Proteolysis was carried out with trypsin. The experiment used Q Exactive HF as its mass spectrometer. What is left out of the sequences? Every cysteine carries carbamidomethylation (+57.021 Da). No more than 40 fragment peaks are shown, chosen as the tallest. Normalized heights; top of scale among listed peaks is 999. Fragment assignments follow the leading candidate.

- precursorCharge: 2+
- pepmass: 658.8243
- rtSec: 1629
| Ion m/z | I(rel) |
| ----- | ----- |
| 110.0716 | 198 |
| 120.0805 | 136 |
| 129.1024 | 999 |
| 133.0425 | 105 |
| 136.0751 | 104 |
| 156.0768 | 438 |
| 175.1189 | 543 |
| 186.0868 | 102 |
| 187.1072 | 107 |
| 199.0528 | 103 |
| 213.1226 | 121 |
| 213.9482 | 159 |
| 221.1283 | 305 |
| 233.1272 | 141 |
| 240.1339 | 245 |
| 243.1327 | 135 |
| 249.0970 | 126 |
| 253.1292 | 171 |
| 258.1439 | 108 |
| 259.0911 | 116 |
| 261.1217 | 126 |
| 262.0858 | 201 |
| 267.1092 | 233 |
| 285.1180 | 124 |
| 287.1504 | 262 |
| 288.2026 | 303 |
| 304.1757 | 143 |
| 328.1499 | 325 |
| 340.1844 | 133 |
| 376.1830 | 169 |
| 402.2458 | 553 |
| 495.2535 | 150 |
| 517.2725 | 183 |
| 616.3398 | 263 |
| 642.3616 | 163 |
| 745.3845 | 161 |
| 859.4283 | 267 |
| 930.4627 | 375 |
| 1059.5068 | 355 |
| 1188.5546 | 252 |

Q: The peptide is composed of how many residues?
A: 11 residues in total.

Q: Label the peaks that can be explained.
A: 175.1189 -> y1, 288.2026 -> y2, 402.2458 -> y3, 517.2725 -> y4, 616.3398 -> y5, 745.3845 -> y6, 859.4283 -> y7, 930.4627 -> y8, 1059.5068 -> y9, 1188.5546 -> y10, 258.1439 -> b2, 240.1339 -> b2-18

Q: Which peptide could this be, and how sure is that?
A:
  KEEANEVDNLR: near certain

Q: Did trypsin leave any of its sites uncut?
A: Missed sites: 1, after K1.

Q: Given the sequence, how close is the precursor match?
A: Computed m/z 658.8257, giving -2.1 ppm error.